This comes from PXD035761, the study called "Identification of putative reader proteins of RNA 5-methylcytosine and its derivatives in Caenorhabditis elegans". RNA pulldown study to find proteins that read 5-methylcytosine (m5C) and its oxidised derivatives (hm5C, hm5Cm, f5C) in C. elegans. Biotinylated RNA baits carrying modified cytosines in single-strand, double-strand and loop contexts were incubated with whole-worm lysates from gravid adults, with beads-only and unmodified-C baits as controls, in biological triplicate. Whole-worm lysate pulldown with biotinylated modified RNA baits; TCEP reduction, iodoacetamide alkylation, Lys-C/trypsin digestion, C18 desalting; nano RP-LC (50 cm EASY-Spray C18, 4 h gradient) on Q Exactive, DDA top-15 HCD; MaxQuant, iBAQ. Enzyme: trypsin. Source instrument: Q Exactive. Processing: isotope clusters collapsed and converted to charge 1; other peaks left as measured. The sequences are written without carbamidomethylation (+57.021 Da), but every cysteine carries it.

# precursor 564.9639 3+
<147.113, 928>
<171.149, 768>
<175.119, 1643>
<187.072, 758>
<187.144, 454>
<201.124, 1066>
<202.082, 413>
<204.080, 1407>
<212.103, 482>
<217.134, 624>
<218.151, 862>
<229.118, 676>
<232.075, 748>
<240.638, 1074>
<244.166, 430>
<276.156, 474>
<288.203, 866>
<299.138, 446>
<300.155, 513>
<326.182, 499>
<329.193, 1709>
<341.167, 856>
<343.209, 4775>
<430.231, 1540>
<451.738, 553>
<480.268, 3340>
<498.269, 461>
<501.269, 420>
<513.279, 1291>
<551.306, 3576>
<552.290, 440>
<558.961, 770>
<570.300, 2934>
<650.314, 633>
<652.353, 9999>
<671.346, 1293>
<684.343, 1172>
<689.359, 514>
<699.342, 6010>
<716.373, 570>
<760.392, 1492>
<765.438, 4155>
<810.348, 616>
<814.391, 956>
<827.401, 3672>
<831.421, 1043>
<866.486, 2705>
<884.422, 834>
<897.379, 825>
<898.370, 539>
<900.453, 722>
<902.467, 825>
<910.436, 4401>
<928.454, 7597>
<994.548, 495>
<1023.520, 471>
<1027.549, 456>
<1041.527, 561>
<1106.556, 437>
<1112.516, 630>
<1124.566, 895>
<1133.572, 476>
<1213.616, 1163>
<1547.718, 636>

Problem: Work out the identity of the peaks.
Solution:
- y1, 175.119
- y3, 343.209
- y4, 480.268
- y4++, 240.638
- y5, 551.306
- y5++, 276.156
- y6, 652.353
- y7, 765.438
- y8, 866.486
- y9, 994.548
- b3, 329.193
- b5, 513.279
- b6, 570.300
- b7, 699.342
- b8, 827.401
- b9, 928.454
- b10, 1041.527
- b12, 1213.616
- y3-NH3, 326.182
- y10-NH3, 1106.556
- b6-H2O, 552.290
- b7-H2O++, 341.167
- b9-H2O, 910.436
- b10-H2O, 1023.520
- b11-H2O, 1124.566
- a7, 671.346
- a9, 900.453
- precursor-H2O+++, 558.961
- int. GE, 187.072

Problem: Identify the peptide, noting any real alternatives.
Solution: RTAPSGEQTLTAHPAR
Confidence in the match: secure

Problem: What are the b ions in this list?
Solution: b3, b5, b6, b7, b8, b9, b10 and b12.

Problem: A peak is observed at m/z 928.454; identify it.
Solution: m/z 928.454 = b9; the first 9 residues (RTAPSGEQT), charge 1+.